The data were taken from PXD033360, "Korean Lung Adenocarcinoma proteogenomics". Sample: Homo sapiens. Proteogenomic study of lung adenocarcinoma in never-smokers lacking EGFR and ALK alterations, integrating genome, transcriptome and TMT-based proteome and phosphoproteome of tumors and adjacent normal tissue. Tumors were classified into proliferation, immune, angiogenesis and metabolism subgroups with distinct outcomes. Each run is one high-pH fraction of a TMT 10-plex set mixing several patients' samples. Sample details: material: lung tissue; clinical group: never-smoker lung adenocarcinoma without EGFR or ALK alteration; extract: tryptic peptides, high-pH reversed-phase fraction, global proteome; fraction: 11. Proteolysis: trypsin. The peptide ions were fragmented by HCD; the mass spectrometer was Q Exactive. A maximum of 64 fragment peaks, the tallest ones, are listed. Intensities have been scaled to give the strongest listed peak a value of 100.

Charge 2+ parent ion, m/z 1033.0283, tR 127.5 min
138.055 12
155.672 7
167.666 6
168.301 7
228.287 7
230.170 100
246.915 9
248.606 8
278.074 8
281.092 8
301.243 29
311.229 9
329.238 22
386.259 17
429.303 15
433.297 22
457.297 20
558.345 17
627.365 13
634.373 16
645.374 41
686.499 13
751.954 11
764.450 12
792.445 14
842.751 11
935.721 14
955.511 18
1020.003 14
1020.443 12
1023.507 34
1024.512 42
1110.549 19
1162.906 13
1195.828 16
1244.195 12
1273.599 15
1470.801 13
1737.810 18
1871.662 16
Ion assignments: [(230.170, "cleaved tag"), (301.243, "a1"), (329.238, "b1"), (386.259, "b2"), (429.303, "a3"), (433.297, "y2"), (457.297, "b3"), (558.345, "b4"), (627.365, "b5-H2O"), (634.373, "y4"), (645.374, "b5"), (764.450, "a6"), (792.445, "b6"), (955.511, "b7"), (1023.507, "y7"), (1024.512, "p-NH3++"), (1110.549, "y8"), (1273.599, "y9")]
First choice: [+229.1629]-VGATSFYSTC[+57.0215]QSNGK[+229.1629]
Conf.: secure, 99%
Alternatives: -
Molecular formula: C83[13C]8H143N21[15N]2O29S | Precursor mass error: +3.3 ppm | Matched intensity: 66% | Bond coverage: 10 of 14 | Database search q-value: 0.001 | Observed mass: 2064.042 Da | Order taken from the database: T9-Q11, S12-N13, G14-K15